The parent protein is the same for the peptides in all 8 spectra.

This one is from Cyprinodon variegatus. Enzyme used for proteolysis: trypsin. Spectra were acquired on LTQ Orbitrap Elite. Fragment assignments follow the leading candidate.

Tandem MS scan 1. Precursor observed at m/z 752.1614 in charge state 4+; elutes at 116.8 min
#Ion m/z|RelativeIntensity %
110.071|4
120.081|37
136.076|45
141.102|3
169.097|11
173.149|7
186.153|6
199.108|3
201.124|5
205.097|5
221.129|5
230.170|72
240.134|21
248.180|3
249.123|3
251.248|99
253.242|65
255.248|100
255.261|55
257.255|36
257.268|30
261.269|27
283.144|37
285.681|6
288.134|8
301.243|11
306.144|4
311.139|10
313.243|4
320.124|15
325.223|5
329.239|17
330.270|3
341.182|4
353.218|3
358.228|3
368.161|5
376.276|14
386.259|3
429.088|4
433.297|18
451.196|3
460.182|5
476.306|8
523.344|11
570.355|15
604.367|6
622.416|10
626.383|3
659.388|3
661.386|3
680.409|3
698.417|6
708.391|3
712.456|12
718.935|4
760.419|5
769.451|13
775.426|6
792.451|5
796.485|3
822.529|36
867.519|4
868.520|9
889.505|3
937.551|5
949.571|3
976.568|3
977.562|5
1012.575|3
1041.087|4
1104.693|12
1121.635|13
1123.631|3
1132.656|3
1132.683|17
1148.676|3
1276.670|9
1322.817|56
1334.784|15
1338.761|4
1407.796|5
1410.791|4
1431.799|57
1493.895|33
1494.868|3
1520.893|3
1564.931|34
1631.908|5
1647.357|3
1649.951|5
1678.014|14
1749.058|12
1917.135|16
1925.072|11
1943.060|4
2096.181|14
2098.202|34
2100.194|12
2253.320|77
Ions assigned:
cleaved tag	230.170
Imm-Y	136.076
Imm-F	120.081
a2	283.144
y11	1564.931
y10	1493.895
int. PAA	240.134
y2	433.297
y15	1917.135
y3	570.355
int. FGD	320.124
y1	376.276
y12	1678.014
y5	769.451
y13	1749.058
b2	311.139
y6	868.520
int. FGT-H2O	288.134
y3++	285.681
y4	698.417
b3	368.161
int. FGT	306.144
y9++	718.935
Imm-H	110.071
int. TPAA	341.182
b4-H2O	451.196
int. PAAI	353.218
int. GNPK[TMT6plex]	626.383
Peptide: YFGTFGDLSTPAAIAGNPK[TMT6plex]VAQHGK[TMT6plex], 99%

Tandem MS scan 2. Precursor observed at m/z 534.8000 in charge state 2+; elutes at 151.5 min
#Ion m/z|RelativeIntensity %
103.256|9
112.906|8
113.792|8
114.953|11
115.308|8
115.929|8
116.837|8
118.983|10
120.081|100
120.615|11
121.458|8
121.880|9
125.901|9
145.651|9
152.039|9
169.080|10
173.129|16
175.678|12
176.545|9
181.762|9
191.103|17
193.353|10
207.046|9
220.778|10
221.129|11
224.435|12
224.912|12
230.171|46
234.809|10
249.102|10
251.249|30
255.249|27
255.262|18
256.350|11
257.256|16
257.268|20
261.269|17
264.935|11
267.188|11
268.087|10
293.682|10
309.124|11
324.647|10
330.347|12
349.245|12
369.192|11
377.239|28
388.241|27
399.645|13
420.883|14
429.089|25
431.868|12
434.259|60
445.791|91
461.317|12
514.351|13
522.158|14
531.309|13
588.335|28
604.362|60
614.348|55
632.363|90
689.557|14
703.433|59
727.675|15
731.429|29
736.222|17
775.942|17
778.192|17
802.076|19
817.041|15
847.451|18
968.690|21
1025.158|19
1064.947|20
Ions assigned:
Imm-F	120.081
b4	632.363
b2	434.259
a4	604.362
a5	703.433
b4-H2O	614.348
cleaved tag	230.171
b5	731.429
b1	377.239
y2	191.103
b3	531.309
a1	349.245
Peptide: [TMT6plex]-FGPTVFTA, 98%

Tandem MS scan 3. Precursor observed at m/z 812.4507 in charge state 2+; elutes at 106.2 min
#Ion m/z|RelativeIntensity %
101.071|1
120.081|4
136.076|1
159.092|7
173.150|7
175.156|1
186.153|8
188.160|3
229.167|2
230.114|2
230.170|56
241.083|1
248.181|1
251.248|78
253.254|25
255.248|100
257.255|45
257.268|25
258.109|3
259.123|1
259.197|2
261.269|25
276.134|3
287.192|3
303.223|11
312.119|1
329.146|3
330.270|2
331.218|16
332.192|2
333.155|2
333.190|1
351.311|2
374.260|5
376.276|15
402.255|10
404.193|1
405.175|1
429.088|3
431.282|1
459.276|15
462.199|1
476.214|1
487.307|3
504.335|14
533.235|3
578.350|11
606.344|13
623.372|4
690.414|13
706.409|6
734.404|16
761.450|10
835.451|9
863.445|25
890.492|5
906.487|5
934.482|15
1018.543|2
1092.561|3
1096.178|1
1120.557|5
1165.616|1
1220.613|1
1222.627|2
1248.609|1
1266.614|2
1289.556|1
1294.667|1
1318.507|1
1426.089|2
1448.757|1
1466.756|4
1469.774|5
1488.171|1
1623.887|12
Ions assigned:
cleaved tag	230.170
b6	863.445
b1	331.218
b5	734.404
b7	934.482
b3	459.276
y1	376.276
y2	504.335
y3	690.414
b4	606.344
precursor	1623.887
a4	578.350
a1	303.223
b2	402.255
y4	761.450
a6	835.451
Imm-W	159.092
a5	706.409
a2	374.260
y5	890.492
b8	1120.557
a7	906.487
Imm-F	120.081
int. AGF	276.134
y2-NH3	487.307
int. QEA	329.146
a8	1092.561
int. GFQ	333.155
y6	1018.543
b9	1248.609
int. FQE	405.175
a3	431.282
Imm-Q	101.071
int. AGFQ	404.193
int. FQEA	476.214
int. GFQE	462.199
y7	1165.616
Peptide: [TMT6plex]-TAGFQEAWQK[TMT6plex], 99%

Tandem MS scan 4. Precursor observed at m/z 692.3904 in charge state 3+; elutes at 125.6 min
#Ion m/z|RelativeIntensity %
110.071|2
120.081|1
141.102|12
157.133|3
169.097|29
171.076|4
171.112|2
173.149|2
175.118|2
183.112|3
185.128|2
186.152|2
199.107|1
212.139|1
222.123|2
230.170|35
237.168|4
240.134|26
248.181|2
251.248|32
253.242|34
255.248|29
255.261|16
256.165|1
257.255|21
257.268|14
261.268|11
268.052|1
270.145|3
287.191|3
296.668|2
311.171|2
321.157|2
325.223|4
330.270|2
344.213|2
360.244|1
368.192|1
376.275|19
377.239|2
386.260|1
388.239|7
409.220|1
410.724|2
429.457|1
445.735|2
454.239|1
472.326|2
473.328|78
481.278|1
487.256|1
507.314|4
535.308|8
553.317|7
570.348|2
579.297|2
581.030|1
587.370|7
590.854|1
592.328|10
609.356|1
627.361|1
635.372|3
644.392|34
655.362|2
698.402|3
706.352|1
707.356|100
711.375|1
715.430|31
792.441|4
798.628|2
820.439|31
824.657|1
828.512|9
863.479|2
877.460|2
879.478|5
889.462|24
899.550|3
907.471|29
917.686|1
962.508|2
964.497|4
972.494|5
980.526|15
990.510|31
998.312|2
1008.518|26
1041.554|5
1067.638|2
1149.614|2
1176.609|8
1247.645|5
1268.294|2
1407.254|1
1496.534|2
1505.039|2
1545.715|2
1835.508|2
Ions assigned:
b5	707.356
y2	473.328
cleaved tag	230.170
y4	644.392
y5	715.430
b8-H2O	990.510
b6	820.439
int. PA	169.097
b7	907.471
b8	1008.518
int. PAA	240.134
b7-H2O	889.462
y1	376.275
a8	980.526
int. PA-CO	141.102
b4	592.328
y6	828.512
b10	1176.609
b3	535.308
b2	388.239
y3	587.370
b11	1247.645
a7	879.478
a6	792.441
y2++	237.168
a3	507.314
int. AI-CO	157.133
b1	287.191
y7	899.550
y5-NH3	698.402
int. TPA	270.145
int. AI	185.128
y9	1067.638
y3-NH3	570.348
int. TP-CO	171.112
int. PAAIAG	481.278
y4-NH3	627.361
int. TP	199.107
int. AAI	256.165
Imm-F	120.081
a2	360.244
Peptide: [TMT6plex]-GTFGDLSTPAAIAGNPK[TMT6plex], 99%

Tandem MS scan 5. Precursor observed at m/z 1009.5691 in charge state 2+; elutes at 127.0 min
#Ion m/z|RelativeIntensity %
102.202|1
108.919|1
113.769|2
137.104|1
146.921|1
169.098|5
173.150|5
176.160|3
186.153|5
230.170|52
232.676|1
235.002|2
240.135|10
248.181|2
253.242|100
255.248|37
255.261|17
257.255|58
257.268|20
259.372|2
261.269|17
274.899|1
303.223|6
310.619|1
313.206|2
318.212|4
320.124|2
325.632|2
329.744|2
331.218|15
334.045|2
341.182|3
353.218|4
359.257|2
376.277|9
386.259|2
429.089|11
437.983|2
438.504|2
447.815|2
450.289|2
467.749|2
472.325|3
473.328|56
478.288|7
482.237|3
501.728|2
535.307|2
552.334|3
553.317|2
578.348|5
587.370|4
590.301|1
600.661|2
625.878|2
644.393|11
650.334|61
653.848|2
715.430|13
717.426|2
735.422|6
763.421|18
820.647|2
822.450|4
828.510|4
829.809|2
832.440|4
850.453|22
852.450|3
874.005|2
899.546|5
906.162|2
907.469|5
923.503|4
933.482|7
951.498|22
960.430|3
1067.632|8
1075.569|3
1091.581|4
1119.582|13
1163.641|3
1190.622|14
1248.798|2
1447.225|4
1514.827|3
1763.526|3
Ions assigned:
b4	650.334
y2	473.328
cleaved tag	230.170
b7	951.498
b6	850.453
b5	763.421
b1	331.218
b10	1190.622
y5	715.430
b9	1119.582
y4	644.393
int. PAA	240.135
y1	376.277
y9	1067.632
b2	478.288
b7-H2O	933.482
a1	303.223
a5	735.422
y7	899.546
y3	587.370
y6	828.510
a6	822.450
int. PAAI	353.218
b6-H2O	832.440
a7	923.503
int. TPAA	341.182
int. FGD	320.124
a2	450.289
b3	535.307
Peptide: [TMT6plex]-TFGDLSTPAAIAGNPK[TMT6plex], 99%

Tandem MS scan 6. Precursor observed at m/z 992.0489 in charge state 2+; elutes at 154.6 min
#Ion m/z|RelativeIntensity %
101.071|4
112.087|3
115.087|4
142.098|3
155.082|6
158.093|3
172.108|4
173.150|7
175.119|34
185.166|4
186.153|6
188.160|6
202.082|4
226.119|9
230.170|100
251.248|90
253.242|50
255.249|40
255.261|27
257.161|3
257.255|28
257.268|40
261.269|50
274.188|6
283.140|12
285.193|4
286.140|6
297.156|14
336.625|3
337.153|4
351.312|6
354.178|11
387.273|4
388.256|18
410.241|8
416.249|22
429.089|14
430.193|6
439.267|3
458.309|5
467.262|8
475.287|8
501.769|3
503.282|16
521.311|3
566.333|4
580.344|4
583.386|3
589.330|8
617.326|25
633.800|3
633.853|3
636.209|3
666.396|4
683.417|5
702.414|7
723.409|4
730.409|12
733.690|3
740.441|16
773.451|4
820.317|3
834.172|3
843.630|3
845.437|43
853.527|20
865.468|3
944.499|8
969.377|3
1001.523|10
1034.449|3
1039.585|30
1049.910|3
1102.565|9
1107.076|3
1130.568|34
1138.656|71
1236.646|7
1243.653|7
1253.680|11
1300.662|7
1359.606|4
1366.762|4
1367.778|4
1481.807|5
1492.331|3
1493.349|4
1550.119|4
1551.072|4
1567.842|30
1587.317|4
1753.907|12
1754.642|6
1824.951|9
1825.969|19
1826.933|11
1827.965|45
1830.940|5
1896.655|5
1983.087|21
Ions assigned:
cleaved tag	230.170
y11	1138.656
b5	845.437
b8	1130.568
y1	175.119
y15	1567.842
y10	1039.585
b3	617.326
b1	416.249
precursor	1983.087
y8	853.527
a1	388.256
y7	740.441
b2	503.282
int. PQA	297.156
b4	730.409
int. GPQ	283.140
int. GPQA	354.178
y12	1253.680
b7	1001.523
a3	589.330
b6	944.499
a2	475.287
int. PQAL	410.241
b9	1243.653
b10	1300.662
a4	702.414
y12-NH3	1236.646
int. SNID	430.193
int. VGE	286.140
y2	274.188
y4	458.309
y6	683.417
y3	387.273
y6-NH3	666.396
y13	1366.762
Imm-Q	101.071
y7-NH3	723.409
y2-NH3	257.161
y1-NH3	158.093
Imm-R-NH3	112.087
Peptide: [TMT6plex]-WSNIDVGEIGPQALVR, 99%

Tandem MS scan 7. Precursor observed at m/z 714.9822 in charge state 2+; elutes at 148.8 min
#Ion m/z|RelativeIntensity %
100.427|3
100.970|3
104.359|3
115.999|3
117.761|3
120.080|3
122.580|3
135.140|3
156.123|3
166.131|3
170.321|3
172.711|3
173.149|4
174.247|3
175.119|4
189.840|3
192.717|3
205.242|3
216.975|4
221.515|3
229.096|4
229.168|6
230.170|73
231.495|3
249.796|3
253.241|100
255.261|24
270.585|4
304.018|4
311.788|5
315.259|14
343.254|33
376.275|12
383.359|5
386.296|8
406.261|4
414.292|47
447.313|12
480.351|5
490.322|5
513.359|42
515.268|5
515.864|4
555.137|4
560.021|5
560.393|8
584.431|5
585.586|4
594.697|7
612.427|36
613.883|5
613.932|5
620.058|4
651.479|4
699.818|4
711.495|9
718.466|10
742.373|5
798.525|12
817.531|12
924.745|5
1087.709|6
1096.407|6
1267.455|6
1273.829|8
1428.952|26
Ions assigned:
cleaved tag	230.170
b2	414.292
b3	513.359
b4	612.427
b1	343.254
precursor	1428.952
a1	315.259
y2	447.313
y6	817.531
y1	376.275
b6	798.525
y5	718.466
b5	711.495
a2	386.296
y3	560.393
a4	584.431
Peptide: [TMT6plex]-LAVVVSALAK[TMT6plex], 99%

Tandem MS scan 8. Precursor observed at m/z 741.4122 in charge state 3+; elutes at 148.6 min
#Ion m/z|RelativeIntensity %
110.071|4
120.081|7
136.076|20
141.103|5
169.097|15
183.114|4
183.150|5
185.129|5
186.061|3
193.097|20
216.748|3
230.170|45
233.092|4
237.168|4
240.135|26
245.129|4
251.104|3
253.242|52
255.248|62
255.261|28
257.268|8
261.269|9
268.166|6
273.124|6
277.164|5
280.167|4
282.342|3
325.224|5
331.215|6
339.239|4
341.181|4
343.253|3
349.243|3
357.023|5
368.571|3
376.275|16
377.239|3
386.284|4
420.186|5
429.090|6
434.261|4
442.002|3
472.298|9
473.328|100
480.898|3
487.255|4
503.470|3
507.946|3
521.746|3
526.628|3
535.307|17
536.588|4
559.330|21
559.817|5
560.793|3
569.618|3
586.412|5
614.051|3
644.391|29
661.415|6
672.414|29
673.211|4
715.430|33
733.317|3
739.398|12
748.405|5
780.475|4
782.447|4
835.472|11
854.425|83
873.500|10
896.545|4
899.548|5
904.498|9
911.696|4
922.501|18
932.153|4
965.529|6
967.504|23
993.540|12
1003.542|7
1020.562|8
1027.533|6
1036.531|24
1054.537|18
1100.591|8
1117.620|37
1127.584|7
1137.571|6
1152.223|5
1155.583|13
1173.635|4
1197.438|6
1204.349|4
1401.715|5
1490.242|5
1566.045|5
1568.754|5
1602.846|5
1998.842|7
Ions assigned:
y2	473.328
b6	854.425
cleaved tag	230.170
y5	715.430
y4	644.391
int. PAA	240.135
b8-H2O	1036.531
b7	967.504
b8	1054.537
b3	535.307
y1	376.275
b9	1155.583
b5	739.398
Imm-F	120.081
b9-H2O	1137.571
y7	899.548
b2	434.261
y2++	237.168
int. TPAA	341.181
a1	349.243
b1	377.239
Peptide: [TMT6plex]-FGTFGDLSTPAAIAGNPK[TMT6plex], 99%

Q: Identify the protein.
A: Hemoglobin subunit epsilon 1 (A0A3Q2D152).

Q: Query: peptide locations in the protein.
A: WSNIDVGEIGPQALVR (16-31), YFGTFGDLSTPAAIAGNPKVAQHGK (42-66), FGTFGDLSTPAAIAGNPK (43-60), GTFGDLSTPAAIAGNPK (44-60), TFGDLSTPAAIAGNPK (45-60), FGPTVFTA (119-126), TAGFQEAWQK (125-134), LAVVVSALAK (136-145).

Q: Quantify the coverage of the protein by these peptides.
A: 45% of the protein: 67 of 148 residues.